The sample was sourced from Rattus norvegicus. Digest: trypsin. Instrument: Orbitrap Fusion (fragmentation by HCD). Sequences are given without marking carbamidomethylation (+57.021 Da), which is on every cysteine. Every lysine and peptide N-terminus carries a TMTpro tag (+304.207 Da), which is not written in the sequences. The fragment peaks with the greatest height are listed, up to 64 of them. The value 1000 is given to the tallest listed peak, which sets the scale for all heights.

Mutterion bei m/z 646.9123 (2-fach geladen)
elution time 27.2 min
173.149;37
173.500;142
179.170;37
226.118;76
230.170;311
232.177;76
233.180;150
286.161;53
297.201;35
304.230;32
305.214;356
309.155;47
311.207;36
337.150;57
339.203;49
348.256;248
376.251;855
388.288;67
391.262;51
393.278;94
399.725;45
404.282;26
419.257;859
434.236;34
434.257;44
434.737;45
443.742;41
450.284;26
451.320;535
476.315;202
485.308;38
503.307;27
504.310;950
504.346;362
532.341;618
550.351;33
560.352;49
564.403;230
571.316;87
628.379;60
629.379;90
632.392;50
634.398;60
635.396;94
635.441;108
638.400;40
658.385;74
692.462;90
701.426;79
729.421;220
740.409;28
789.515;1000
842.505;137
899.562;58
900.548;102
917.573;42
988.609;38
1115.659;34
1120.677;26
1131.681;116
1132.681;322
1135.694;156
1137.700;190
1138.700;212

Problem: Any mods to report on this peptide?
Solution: Negative.

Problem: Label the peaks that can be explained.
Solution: 451.320 [y(1) +K], 564.403 [y(2) +L], 635.441 [y(3) +A], 692.462 [y(4) +G], 789.515 [y(5) +P], 917.573 [y(6) +Q], 376.251 [b(1) +A], 504.310 [b(2) +Q], 658.385 [b(4) +PG], 729.421 [b(5) +A], 842.505 [b(6) +L], 900.548 [y(6)-17], 348.256 [a(1)], 476.315 [a(2)], 701.426 [a(5)], 638.400 [p-17^2], 226.118 [internal QP], 339.203 [internal PGAL], 305.214 [intact tag]

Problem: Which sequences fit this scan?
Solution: AQPGALK (prob. 99%)

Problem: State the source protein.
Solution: Medium-chain acyl-CoA ligase ACSF2, mitochondrial (Acsf2, Q499N5), residues 200 to 206; it is shared, with other genes numbering 2.